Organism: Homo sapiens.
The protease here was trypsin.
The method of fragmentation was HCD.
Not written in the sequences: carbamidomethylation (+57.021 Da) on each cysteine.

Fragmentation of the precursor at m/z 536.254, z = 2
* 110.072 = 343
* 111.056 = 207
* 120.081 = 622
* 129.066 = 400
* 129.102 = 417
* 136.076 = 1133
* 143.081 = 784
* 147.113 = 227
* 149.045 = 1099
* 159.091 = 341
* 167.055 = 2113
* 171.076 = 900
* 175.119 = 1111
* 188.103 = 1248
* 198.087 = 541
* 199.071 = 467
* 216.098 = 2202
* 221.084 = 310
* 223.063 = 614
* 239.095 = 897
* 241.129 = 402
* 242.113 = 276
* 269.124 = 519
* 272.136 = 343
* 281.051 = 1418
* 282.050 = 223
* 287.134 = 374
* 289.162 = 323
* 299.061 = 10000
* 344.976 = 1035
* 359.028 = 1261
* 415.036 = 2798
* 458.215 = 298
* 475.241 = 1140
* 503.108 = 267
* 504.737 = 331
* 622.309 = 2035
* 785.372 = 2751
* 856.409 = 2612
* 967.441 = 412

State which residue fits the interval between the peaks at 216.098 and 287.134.
That is a gap of 71.036, so it matches alanine (A) (residue mass 71.037).

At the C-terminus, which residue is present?
R (arginine).

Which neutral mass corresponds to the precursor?
(m/z − 1.00728) × 2 = 1070.493 Da.

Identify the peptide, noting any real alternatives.
NTAYFWNR 99%

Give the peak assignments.
* 175.119 = y1
* 289.162 = y2
* 475.241 = y3
* 622.309 = y4
* 785.372 = y5
* 856.409 = y6
* 216.098 = b2
* 287.134 = b3
* 272.136 = y2-NH3
* 458.215 = y3-NH3
* 198.087 = b2-H2O
* 199.071 = b2-NH3
* 269.124 = b3-H2O
* 188.103 = a2
* 120.081 = imm F
* 136.076 = imm Y
* 159.091 = imm W